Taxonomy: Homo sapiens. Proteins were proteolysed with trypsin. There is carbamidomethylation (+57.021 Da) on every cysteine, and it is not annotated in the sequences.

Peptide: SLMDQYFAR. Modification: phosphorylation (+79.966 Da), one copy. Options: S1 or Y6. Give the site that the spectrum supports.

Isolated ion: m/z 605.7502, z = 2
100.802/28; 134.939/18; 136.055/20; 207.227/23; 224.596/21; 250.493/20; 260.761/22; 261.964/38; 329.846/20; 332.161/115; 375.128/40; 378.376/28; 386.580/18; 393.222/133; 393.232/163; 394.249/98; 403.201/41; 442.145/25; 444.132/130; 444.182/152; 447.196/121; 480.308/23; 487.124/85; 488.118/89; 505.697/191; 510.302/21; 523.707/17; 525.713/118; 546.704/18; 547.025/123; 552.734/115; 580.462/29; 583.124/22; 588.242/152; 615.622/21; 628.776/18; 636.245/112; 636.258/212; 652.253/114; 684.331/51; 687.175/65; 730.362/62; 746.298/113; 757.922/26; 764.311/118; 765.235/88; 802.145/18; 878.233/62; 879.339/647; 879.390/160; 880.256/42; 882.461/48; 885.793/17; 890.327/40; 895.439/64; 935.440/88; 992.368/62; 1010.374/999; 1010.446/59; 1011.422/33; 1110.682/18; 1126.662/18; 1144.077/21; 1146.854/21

Assigned site Y6: SLMDQY[Phospho]FAR. Take y4 at 636.258, y6 at 879.339 and y7 at 1010.374: this evidence fits Y6 and not S1.

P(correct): 99%
Matched peaks: 332.161 (b3); 393.222 (y3); 447.196 (b4); 487.124 (internal-DQY[Phospho]); 505.697 (y7^2+); 636.258 (y4); 764.311 (y5); 879.339 (y6); 992.368 (y7-H2O); 1010.374 (y7)